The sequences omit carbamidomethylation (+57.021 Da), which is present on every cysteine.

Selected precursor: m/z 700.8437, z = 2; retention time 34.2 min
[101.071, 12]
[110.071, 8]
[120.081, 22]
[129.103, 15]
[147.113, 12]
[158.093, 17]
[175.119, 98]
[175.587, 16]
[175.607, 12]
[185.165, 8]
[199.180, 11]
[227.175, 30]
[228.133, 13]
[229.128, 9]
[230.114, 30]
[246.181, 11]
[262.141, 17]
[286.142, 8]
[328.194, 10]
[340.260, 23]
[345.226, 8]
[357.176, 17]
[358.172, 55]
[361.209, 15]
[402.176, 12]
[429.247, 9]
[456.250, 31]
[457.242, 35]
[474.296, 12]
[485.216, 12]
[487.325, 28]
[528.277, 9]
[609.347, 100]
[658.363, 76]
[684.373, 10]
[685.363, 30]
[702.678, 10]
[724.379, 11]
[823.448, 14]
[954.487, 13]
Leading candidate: FGGNAMVDPSLHR
ID confidence: 0.90
Also possible: none close
Mass error: +4.4 ppm
Cleavages seen: 5 of 12
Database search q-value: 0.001
Observed mass: 1399.673 Da
Annotated peaks: imm. H 110.071; imm. F 120.081; y1-NH3 158.093; y1 175.119; y5 609.347; y6 724.379; y7 823.448; y8 954.487

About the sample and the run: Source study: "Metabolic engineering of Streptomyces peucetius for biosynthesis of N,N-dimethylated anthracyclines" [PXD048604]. The origin of the sample is Streptomyces peucetius subsp. caesius. Protein digestion was performed with trypsin. Instrument: Q Exactive HF; fragmentation: HCD.